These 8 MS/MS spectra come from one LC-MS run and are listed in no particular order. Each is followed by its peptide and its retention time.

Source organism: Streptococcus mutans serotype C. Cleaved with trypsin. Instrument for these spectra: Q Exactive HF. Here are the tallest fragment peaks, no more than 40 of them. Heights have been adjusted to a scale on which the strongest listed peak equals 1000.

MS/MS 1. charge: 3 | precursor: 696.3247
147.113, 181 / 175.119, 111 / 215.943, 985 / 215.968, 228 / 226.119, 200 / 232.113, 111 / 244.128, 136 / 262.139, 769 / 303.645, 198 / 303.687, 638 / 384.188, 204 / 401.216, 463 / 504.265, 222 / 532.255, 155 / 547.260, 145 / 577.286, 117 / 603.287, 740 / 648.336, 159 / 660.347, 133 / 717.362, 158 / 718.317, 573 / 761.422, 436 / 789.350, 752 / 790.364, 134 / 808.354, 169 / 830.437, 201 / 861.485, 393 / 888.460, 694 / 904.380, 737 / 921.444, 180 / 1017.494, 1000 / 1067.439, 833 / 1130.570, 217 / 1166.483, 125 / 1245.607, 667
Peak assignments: y1 +R = 175.12, y3 +PE = 401.22, y4 +M = 532.26, y5 +A = 603.29, y6 +D = 718.32, y7 +A = 789.35, y8 +D = 904.38, y9 +Y = 1067.44, b6 = 648.34, b7 +I = 761.42, b8 +C[Carbamidomethyl] = 921.44, y3-NH3 = 384.19
What it could be: {"IAKGDYIC[Carbamidomethyl]VYDADAMPER": "99%"}
Retention time: 61.5 min

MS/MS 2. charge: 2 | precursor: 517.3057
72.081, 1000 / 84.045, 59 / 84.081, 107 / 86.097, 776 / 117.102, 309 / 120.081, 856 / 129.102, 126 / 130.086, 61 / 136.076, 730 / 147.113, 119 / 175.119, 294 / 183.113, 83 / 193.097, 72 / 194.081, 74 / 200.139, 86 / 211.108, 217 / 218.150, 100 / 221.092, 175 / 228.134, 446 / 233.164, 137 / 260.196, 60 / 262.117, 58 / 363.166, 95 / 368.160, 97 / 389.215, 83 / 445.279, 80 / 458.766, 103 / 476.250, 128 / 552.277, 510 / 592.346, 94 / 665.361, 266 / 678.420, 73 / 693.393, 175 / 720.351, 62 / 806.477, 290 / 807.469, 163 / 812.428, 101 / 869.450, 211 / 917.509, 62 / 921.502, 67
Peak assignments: y1 +K = 147.11, y2 +A = 218.15, y4 +NI = 445.28, y5 +F = 592.35, y6 +T = 693.39, y7 +L = 806.48, b2 +VQ = 228.13, y1-H2O = 129.10, y1-NH3 = 130.09, y8-NH3 = 917.51, y8-H2O(2+) = 458.77, b2-NH3 = 211.11, a2 = 200.14, int. FN = 262.12, int. TFN = 363.17, int. LTFN = 476.25, imm(V) = 72.08, imm(Q-NH3) = 84.05, imm(K-NH3) = 84.08, imm(L/I) = 86.10, imm(F) = 120.08
What it could be: {"VQLTFNIAK": "99%"}
Probable second peptide in the scan: YGFIYVDR [z=2] - y1 = 175.12, b2 = 221.09, b3 = 368.16, y3 = 389.22, y4 = 552.28, y5 = 665.36, y6 = 812.43, y7 = 869.45
Retention time: 60.9 min

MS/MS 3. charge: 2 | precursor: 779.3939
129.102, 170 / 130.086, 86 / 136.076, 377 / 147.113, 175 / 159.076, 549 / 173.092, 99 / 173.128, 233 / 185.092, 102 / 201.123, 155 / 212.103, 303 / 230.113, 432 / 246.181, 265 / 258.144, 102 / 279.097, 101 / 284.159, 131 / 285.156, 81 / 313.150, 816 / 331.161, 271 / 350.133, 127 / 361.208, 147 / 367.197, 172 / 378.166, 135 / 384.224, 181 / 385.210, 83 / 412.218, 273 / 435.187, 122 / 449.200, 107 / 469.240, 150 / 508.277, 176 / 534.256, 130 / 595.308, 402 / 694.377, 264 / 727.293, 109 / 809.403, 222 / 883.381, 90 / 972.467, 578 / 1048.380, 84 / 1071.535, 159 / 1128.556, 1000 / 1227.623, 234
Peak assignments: y1 +K = 147.11, y2 +V = 246.18, y3 +D = 361.21, y4 +F = 508.28, y5 +S = 595.31, y6 +V = 694.38, y7 +D = 809.40, y8 +Y = 972.47, y9 +V = 1071.54, y10 +G = 1128.56, y11 +V = 1227.62, b2 +TG = 159.08, b3 +A = 230.11, b4 +T = 331.16, y1-H2O = 129.10, y1-NH3 = 130.09, b3-H2O = 212.10, b4-H2O = 313.15, b5-H2O = 412.22, b6-H2O = 469.24, int. AT = 173.09, int. TV-CO = 173.13, int. TV = 201.12, int. TVG = 258.14, int. YD = 279.10, int. SFD = 350.13, int. VYD = 378.17, int. GVYD = 435.19, int. DVSF = 449.20, imm(Y) = 136.08
What it could be: {"TGATVGVYDVSFDVK": "99%"}
Retention time: 77.8 min

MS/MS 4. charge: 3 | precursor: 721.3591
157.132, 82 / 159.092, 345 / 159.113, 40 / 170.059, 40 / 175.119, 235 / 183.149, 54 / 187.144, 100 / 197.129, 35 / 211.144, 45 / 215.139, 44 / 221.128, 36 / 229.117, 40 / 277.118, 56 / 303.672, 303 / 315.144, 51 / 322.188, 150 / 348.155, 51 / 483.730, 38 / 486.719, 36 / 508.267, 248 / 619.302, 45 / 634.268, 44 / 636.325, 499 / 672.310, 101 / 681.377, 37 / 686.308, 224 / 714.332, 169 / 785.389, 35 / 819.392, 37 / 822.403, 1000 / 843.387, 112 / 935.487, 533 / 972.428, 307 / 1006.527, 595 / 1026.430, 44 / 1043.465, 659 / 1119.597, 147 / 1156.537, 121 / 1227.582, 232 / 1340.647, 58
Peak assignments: y1 +R = 175.12, y2 +F = 322.19, y3 +W = 508.27, y4 +Q = 636.33, y5 +W = 822.40, y6 +L = 935.49, y7 +A = 1006.53, y8 +L = 1119.60, b7 = 843.39, b8 +E = 972.43, b8(2+) = 486.72, b9 +A = 1043.47, b10 +L = 1156.54, b11 +A = 1227.58, y4-NH3 = 619.30, b9-NH3 = 1026.43, b14-NH3(2+) = 819.39, int. WQ = 315.14, imm(W) = 159.09
What it could be: {"KLENNDEEALALWQWFR": "99%"}
Retention time: 112.7 min

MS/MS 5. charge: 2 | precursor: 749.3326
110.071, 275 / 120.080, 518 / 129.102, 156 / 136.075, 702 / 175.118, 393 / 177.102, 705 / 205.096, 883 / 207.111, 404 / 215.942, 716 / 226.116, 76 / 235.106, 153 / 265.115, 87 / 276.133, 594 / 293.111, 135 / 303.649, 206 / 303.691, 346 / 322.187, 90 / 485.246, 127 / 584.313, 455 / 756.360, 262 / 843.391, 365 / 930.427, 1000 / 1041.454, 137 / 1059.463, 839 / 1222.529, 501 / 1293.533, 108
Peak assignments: y1 +R = 175.12, y2 +F = 322.19, y3 +Y = 485.25, y4 +V = 584.31, y6 +GD = 756.36, y7 +S = 843.39, y8 +S = 930.43, y9 +E = 1059.46, y10 +Y = 1222.53, b2 +GF = 205.10, b3 +A = 276.13, y9-H2O = 1041.45, a2 = 177.10, int. AY-CO = 207.11, int. AY = 235.11, int. YE-CO = 265.12, int. YE = 293.11, imm(F) = 120.08, imm(Y) = 136.08
What it could be: {"GFAYESSGDVYFR": "99%"}
Retention time: 69.6 min

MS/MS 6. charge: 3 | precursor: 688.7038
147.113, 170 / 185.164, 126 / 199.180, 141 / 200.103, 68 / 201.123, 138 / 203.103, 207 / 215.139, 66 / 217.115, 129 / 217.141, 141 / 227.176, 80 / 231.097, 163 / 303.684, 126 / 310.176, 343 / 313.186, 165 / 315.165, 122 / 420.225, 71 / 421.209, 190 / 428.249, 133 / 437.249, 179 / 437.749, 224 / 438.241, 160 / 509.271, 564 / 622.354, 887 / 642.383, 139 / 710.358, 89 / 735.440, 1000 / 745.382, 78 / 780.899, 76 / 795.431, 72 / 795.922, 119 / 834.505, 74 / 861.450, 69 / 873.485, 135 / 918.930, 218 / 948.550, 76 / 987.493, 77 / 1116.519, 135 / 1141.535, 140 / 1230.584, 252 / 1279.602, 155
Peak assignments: y1 +K = 147.11, y2 +Y = 310.18, y4 +AQ = 509.27, y5 +I = 622.35, y6 +I = 735.44, y7 +V = 834.51, y8 +N = 948.55, b3 +AKD = 315.17, b4 +I = 428.25, b6 +LT = 642.38, b9 +TED = 987.49, b11 +EN = 1230.58, y3-H2O = 420.23, y3-NH3 = 421.21, int. IL-CO = 199.18, int. AQ = 200.10, int. TT = 203.10, int. LT = 215.14, int. IL = 227.18, int. TE = 231.10, int. IAQ = 313.19
What it could be: {"AKDILTTEDENVIIAQYK": "90%"}
Retention time: 70.8 min

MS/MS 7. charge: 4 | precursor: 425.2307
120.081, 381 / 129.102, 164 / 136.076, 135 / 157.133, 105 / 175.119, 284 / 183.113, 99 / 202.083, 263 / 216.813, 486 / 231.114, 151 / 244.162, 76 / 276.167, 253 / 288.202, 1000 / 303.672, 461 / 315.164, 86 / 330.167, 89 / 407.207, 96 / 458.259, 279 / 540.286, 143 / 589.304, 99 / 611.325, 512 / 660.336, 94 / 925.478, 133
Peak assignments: y1 +R = 175.12, y2 +I = 288.20, y4 +HD = 540.29, y5 +A = 611.33, y8 +SNI = 925.48, b4 = 458.26, b5 +M = 589.30, b6 +A = 660.34, int. SN = 202.08, int. ISN = 315.16, int. TLD = 330.17
What it could be: {"KTLDMAISNIAHDIR": "99%"}
Retention time: 62.8 min

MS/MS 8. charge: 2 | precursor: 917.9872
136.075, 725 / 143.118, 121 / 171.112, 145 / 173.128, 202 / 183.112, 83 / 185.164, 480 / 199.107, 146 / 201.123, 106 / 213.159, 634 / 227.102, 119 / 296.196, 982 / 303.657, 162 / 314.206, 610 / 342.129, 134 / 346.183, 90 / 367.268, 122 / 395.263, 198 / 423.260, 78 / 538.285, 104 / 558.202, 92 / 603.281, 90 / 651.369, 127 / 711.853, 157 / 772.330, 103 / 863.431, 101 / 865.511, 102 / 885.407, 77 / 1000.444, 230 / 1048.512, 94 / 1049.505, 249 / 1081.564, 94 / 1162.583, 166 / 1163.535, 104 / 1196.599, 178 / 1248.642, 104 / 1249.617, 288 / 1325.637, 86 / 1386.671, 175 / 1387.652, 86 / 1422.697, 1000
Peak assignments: y3 +YLK = 423.26, y4 +D = 538.29, y5 +L = 651.37, y10 = 1196.60, y11 +E = 1325.64, y12 +P = 1422.70, y12(2+) = 711.85, b2 +LV = 213.16, b3 +T = 314.21, b3-H2O = 296.20, b4-H2O = 395.26, a2 = 185.16, int. VT-CO = 173.13, int. VT-H2O = 183.11, int. PE-CO = 199.11, int. VT = 201.12, int. PE = 227.10, int. PED = 342.13, int. PEDSE = 558.20, imm(Y) = 136.08
What it could be: {"LVTVPEDSETLLDYLK": "99%"}
Retention time: 111.0 min